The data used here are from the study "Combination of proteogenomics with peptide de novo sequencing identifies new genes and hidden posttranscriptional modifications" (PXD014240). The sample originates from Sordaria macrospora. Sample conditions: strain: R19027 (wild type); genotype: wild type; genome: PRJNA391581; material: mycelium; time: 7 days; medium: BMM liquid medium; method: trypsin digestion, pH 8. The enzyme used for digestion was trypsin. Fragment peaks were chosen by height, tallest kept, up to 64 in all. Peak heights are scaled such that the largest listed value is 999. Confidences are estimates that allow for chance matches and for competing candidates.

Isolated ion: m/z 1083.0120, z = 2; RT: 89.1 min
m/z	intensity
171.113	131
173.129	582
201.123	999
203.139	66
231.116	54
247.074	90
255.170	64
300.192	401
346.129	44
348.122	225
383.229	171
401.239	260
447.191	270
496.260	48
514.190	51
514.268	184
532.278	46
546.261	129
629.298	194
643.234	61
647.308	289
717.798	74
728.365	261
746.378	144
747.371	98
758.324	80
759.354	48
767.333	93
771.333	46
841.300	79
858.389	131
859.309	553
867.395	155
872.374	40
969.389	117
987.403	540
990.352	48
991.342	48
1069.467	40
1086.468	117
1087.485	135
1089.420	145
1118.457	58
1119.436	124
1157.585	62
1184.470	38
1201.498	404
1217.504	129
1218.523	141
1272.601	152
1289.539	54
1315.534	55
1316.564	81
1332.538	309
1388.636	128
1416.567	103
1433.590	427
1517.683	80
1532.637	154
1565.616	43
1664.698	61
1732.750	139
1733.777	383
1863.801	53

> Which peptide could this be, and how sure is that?
SIVTMDVKPWDDETDMVAL
Assignment confidence: very strong, 99%
Other contenders: none

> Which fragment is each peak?
201.12 = b2+ | 173.13 = a2+ | 300.19 = b3+ | 647.31 = b6+ | 447.19 = VTMD internal | 728.37 = b7-H2O+ | 401.24 = b4+ | 348.12 = TMD internal | 629.30 = b6-H2O+ | 514.27 = b5-H2O+ | 383.23 = b4-H2O+ | 746.38 = b7+ | 1732.75 = b15+ | 858.39 = b15-NH3++ | 203.14 = y2+ | 1157.59 = b10+ | 643.23 = PWDDE internal | 1863.80 = b16+ | 514.19 = PWDD internal | 532.28 = b5+

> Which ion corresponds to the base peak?
It is b2+ at m/z 201.123: the first 2 residues (SI), charge 1+.

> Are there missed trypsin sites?
No.

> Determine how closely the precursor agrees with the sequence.
Calculated m/z 1083.0107 implies an error of +1.2 ppm.

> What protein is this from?
Elongation factor 1-beta (SMACR_07431, A0A8S8ZQ80), residues 145 to 163.